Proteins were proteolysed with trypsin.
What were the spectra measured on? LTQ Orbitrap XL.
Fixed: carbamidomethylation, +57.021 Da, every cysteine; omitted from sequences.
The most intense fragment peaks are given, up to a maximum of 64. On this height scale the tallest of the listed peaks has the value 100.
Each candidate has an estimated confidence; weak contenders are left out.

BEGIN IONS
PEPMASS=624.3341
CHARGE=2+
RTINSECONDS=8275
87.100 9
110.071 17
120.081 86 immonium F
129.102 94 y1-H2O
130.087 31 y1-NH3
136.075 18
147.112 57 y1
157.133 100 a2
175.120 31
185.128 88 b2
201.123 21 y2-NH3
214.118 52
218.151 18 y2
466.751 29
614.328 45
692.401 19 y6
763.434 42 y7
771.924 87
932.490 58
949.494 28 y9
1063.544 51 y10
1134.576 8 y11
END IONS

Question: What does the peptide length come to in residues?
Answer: The peptide is 12 residues long.

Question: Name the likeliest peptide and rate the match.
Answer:
1. IANGEAFDVLAK [almost certain]

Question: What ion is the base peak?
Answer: Assignment for m/z 157.133: a2, i.e. the first 2 residues (IA), charge 1+, minus CO.